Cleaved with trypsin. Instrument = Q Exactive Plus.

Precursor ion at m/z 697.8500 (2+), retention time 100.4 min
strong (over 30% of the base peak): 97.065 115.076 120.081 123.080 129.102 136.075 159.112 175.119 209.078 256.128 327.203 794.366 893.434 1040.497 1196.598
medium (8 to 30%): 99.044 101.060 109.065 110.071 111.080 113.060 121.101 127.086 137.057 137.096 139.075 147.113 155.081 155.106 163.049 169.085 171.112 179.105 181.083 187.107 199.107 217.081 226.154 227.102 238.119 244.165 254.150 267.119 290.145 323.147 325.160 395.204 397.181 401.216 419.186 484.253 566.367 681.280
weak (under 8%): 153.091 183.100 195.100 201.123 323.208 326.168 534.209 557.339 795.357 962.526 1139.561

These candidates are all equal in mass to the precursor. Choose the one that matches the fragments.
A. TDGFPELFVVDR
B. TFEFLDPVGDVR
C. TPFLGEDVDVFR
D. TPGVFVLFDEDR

D, sequence TPGVFVLFDEDR.

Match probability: 99%
Peak identities: 120.081 is F immonium, 171.112 is a2, 175.119 is y1, 199.107 is b2, 238.119 is b3-H2O, 254.150 is PGV internal, 256.128 is b3, 290.145 is y2, 401.216 is PGVF internal, 419.186 is y3, 484.253 is b5-H2O, 534.209 is y4, 681.280 is y5, 794.366 is y6, 893.434 is y7, 1040.497 is y8, 1139.561 is y9, 1196.598 is y10